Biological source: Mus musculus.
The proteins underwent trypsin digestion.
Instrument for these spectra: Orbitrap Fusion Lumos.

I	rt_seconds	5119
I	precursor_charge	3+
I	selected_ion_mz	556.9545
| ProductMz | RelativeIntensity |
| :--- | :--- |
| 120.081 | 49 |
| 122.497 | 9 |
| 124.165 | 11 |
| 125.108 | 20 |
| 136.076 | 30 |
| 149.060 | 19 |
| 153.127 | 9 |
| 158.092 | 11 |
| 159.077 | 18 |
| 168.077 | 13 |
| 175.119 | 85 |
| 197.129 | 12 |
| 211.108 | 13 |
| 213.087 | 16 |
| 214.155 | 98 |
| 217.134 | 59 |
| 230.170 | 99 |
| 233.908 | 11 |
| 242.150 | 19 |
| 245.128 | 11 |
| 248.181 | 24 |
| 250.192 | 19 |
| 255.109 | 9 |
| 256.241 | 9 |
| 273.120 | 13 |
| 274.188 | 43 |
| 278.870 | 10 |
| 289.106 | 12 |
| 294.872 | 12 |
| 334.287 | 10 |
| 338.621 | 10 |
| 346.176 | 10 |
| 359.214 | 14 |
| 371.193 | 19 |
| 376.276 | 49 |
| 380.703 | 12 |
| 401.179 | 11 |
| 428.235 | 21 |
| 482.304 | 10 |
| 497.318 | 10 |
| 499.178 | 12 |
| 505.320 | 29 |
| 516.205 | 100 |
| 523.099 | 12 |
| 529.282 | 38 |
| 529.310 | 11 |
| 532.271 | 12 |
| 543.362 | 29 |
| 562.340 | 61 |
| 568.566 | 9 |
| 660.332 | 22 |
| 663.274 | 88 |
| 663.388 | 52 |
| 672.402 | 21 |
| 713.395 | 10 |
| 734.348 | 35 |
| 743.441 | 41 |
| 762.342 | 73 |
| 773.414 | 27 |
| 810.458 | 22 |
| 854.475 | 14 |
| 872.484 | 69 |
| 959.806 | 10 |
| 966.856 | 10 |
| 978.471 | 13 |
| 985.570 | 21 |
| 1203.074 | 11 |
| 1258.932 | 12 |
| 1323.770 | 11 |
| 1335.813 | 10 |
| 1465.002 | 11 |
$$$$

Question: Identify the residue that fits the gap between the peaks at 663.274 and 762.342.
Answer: The gap is 99.068, which matches valine (V), residue mass 99.068.

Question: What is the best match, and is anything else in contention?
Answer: DREDFVPFTGEK[TMT6plex]
Confidence in the match: very strong

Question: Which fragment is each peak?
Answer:
376.276: y1
505.320: y2
562.340: y3
663.388: y4
810.458: y5
401.179: b3
516.205: b4
663.274: b5
762.342: b6
255.109: b2-NH3
499.178: b4-NH3
734.348: a6
346.176: int PFT
120.081: Imm-F
230.170: intact tag

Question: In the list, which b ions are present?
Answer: b3, b4, b5 and b6.

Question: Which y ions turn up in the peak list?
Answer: y1, y2, y3, y4 and y5.

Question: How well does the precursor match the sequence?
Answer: theoretical_mz=556.9525; error=+3.5 ppm.

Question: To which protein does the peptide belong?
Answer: Tropomodulin-2 (Tmod2, Q9JKK7), residues 82 to 93.